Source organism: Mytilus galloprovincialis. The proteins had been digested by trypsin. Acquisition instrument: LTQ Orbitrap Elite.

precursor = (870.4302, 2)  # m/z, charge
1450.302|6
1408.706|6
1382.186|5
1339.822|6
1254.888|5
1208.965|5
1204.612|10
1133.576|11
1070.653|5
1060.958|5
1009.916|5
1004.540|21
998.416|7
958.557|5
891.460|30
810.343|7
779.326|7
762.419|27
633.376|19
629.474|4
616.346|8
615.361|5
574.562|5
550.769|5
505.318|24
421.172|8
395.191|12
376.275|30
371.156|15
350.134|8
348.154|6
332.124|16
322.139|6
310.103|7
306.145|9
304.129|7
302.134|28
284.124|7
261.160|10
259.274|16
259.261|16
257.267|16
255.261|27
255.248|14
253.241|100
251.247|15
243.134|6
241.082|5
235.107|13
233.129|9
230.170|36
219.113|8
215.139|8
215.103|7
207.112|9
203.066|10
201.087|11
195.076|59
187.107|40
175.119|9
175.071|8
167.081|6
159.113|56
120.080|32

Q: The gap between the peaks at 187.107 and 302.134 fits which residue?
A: The match is aspartate (D): gap 115.027, residue mass 115.027.

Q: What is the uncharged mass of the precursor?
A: From (m/z − 1.00728) × 2 we get 1738.846 Da.

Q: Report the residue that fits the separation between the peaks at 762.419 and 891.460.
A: With a residue mass of 129.043, glutamate (E) matches the gap of 129.041.

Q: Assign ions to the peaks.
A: y1 +K(tmt) (376.275); y2 +E (505.318); y3 +Q (633.376); y4 +E (762.419); y5 +E (891.460); y6 +I (1004.540); b2 +SV (187.107); b3 +D (302.134); y3-H2O (615.361); y3-NH3 (616.346); b3-H2O (284.124); b4-H2O (371.156); a2 (159.113); int SFA (306.145); int DSF-H2O (332.124); int FAE (348.154); int DSF (350.134); int DSFA (421.172); imm F (120.080); tag ion (230.170)

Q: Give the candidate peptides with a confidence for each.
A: SVDSFAEIEEQEK(tmt)
Match confidence: near certain, 99%